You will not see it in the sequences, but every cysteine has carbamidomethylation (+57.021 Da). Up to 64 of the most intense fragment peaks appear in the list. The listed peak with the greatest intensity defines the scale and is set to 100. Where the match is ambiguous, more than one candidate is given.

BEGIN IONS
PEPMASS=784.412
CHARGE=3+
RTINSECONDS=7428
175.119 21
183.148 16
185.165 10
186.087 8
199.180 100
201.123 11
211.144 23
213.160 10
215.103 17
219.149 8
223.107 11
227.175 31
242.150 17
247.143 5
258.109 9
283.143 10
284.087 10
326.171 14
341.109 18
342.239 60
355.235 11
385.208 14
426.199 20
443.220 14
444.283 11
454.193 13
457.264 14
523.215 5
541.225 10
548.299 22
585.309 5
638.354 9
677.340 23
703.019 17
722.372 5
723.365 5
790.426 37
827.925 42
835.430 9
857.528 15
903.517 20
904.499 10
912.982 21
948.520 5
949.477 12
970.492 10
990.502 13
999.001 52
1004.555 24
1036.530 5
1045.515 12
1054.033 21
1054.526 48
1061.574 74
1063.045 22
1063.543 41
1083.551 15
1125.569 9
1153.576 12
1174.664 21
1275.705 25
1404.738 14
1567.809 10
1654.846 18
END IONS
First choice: IIQGDGISYETLGTILENMKR, probability 0.99
Modifications: none; Molecular formula: C102H171N27O34S; Theoretical neutral mass: 2350.2202 Da; Bonds covered: 16 of 20; Stretches of unproven order: G6-I7, N18-K20
Peak assignments: 175.119 [y1], 186.087 [int QG], 199.180 [a2], 201.123 [int IS], 227.175 [b2], 242.150 [int IQ], 355.235 [b3], 457.264 [int TILE], 548.299 [y4], 638.354 [y11(2+)], 677.340 [y5], 790.426 [y6], 827.925 [y14(2+)], 903.517 [y7], 912.982 [y16(2+)], 970.492 [y17(2+)], 990.502 [y18-17(2+)], 999.001 [y18(2+)], 1004.555 [y8], 1054.033 [y19-18(2+)], 1054.526 [y19-17(2+)], 1061.574 [y9], 1063.045 [y19(2+)], 1063.543 [y19(2+) 13C], 1174.664 [y10], 1275.705 [y11], 1404.738 [y12], 1567.809 [y13], 1654.846 [y14]

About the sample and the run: The origin of the sample is Nematostella vectensis. Digestion of the proteins employed trypsin. For these measurements the instrument was Q Exactive and fragmentation was done by HCD.